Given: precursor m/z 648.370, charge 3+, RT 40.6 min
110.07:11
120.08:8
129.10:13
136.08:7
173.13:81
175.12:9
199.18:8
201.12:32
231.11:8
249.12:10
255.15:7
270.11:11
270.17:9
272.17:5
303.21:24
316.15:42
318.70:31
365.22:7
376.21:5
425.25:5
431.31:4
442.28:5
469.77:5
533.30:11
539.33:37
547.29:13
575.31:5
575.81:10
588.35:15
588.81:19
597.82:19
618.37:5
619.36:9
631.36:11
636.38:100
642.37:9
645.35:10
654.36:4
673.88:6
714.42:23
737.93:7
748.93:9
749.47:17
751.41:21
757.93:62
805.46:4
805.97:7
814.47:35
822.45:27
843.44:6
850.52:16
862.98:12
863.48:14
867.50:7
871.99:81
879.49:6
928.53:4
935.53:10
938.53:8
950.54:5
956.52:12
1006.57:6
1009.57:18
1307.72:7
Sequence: SLDLSGNRLHTLPPGLPR
Conf.: 99%
Lower-ranked matches: none
Theoretical neutral mass: 1942.0748 Da; Intensity explained: 75%; Source protein: Podocan (PODN, Q7Z5L7); Position in protein: 434-451; Species: Homo sapiens
Annotation:
m/z 110.07: immonium H
m/z 173.13: a2
m/z 175.12: y1
m/z 201.12: b2
m/z 255.15: y2-NH3
m/z 270.17: y5++
m/z 272.17: y2
m/z 316.15: b3
m/z 318.70: y6++
m/z 365.22: int(LPPG)
m/z 425.25: y4-NH3
m/z 442.28: y4
m/z 539.33: y5
m/z 547.29: b10++
m/z 588.81: b11-H2O++
m/z 597.82: b11++
m/z 619.36: y6-NH3
m/z 636.38: y6
m/z 642.37: p-H2O+++
m/z 645.35: b12-H2O++
m/z 654.36: b12++
m/z 714.42: y13++
m/z 748.93: y14-H2O++
m/z 749.47: y7
m/z 751.41: b14++
m/z 757.93: y14++
m/z 805.46: y15-H2O++
m/z 805.97: y15-NH3++
m/z 814.47: y15++
m/z 843.44: b8
m/z 850.52: y8
m/z 862.98: y16-H2O++
m/z 863.48: y16-NH3++
m/z 871.99: y16++
m/z 928.53: y17++
m/z 956.52: b9
m/z 1307.72: b12

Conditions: Biological source: Homo sapiens. Cleaved with trypsin. These are HCD spectra.